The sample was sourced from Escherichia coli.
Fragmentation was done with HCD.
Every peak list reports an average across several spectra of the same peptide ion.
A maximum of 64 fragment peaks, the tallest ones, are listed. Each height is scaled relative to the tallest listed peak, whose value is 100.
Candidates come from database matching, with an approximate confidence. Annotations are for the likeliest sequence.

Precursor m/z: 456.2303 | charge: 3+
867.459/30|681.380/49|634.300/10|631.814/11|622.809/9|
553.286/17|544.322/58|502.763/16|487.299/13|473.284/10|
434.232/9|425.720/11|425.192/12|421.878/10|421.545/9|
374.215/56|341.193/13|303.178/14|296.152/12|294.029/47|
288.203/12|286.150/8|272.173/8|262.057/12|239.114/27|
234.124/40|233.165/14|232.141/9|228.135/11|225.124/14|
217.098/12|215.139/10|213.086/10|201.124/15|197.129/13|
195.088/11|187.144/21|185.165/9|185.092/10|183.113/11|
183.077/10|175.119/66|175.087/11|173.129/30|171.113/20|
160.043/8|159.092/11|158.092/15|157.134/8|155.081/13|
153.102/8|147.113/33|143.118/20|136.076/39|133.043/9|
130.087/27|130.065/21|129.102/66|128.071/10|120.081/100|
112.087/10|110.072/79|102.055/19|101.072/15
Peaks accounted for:
175.12: y1
232.14: y2
303.18: y3
374.22: y4
487.30: y5
544.32: y6
681.38: y7
341.19: y7²⁺
867.46: y8
434.23: y8²⁺
502.76: y9²⁺
553.29: y10²⁺
158.09: y1-NH3
286.15: y3-NH3
425.72: y8-NH3²⁺
234.12: a2
143.12: int GI-CO
171.11: int GI
195.09: int HG
239.11: int TH
425.19: int THW
110.07: H immonium
112.09: R-NH3 immonium
120.08: F immonium
159.09: W immonium
Peptide: NFTHWHGIAAGR
P(correct): 99%
PTMs: none | Chemical formula: C62H87N21O15 | Calculated mass: 1365.6691 Da | Residues the ladder does not order: N1-F2